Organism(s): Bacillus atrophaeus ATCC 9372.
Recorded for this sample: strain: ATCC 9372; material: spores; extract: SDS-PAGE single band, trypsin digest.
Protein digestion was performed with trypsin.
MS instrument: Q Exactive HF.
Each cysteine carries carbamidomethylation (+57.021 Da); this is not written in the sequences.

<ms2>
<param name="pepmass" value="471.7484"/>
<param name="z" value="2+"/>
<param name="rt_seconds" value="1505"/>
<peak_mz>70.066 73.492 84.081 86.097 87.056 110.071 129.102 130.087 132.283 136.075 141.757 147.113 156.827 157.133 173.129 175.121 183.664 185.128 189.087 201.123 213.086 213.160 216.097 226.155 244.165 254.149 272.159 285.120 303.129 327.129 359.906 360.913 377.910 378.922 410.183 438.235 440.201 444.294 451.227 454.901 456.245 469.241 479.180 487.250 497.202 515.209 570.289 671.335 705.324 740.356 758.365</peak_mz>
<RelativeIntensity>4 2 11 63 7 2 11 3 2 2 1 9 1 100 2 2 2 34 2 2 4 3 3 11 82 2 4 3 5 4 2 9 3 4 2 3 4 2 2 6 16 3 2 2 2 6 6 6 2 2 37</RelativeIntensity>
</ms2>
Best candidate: ALSTNPDPK
Probability: 0.99
Alternative assignments: none
Modified residues: none
Chemical formula: C40H67N11O15
Theoretical neutral mass: 941.4818 Da
Precursor error: +0.5 ppm
Bonds covered: 6 of 8
Source protein: 3-oxoacyl-[acyl-carrier-protein] synthase 2 (BATR1942_03300, A0ABM5LV39)
Measured neutral mass: 941.482 Da
Identified fragments:
ion	m/z
immonium P	70.066
immonium K-NH3	84.081
immonium L/I	86.097
immonium N	87.056
y1-H2O	129.102
y1-NH3	130.087
y1	147.113
a2	157.133
internal-LS-CO	173.129
b2	185.128
internal-ST	189.087
internal-LS	201.123
internal-PD	213.086
internal-TN	216.097
y2-H2O	226.155
y2	244.165
b3-H2O	254.149
b3	272.159
internal-STN-H2O	285.120
internal-STN	303.129
internal-NPD	327.129
y4-H2O	438.235
y4	456.245
b5-H2O	469.241
b5	487.250
y5	570.289
y6	671.335
y7-H2O	740.356
y7	758.365